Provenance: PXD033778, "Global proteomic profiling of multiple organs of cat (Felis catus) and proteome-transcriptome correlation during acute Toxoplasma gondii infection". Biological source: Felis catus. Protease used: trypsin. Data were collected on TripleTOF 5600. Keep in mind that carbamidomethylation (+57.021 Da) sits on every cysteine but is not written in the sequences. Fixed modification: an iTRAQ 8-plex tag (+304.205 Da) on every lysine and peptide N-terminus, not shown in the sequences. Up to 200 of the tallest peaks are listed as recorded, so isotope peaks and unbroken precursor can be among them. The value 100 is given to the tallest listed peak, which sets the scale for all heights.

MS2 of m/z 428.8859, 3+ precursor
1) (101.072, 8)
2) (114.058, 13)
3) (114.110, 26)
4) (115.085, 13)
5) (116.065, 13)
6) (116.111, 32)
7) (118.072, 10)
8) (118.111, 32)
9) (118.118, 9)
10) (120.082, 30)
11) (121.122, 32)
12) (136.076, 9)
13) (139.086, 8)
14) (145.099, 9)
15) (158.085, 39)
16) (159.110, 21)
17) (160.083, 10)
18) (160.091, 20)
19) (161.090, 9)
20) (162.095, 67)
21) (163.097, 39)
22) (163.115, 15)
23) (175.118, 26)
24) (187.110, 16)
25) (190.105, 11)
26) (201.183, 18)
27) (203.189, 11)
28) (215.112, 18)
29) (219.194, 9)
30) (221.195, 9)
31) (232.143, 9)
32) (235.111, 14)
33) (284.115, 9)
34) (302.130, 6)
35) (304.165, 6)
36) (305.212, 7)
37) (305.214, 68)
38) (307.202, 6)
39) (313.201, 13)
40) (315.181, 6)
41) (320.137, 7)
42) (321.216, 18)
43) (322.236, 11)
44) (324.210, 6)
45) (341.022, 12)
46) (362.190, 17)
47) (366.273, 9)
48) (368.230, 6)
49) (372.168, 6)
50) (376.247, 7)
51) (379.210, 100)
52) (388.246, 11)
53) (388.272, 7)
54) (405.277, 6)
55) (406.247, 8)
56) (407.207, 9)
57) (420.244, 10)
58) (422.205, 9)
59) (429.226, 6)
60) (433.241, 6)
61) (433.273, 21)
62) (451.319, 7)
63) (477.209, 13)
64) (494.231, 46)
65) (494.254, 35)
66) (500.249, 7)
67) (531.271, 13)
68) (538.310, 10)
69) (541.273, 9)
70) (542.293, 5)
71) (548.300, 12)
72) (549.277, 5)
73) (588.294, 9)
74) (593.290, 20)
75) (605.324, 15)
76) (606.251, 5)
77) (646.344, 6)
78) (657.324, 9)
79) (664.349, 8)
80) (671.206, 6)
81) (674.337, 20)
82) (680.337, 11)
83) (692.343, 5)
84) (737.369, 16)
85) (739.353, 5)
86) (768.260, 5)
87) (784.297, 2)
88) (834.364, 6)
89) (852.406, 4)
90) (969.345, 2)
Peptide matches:
- QDGSVDFGR [0.99]
Modifications: only the fixed ones
Molecular formula: C47[13C]7H85N16[15N]O19
Calculated monoisotopic mass: 1283.6413 Da
Mass error: -4.2 ppm
Matched intensity: 44%
From protein: Fibrinogen beta chain (FGB, A0ABI7Z0Z5)
Organism: Felis catus
Neutral mass: 1283.636 Da
Order not fixed by the main ion series: none
Interpreted peaks:
- imm(Q), 101.072
- tag reporter, 114.110
- tag reporter, 116.111
- tag reporter, 118.111
- tag reporter, 118.118
- tag reporter, 121.122
- y1, 175.118
- y3++, 190.105
- y2-NH3, 215.112
- y2, 232.143
- cleaved tag, 305.214
- y3-NH3, 362.190
- y3, 379.210
- a1, 405.277
- b1, 433.273
- y4-NH3, 477.209
- y4, 494.231
- b2-NH3, 531.271
- b2, 548.300
- b3-NH3, 588.294
- b3, 605.324
- b4-H2O, 674.337
- y6, 680.337
- b4, 692.343
- y7, 737.369
- y8-H2O, 834.364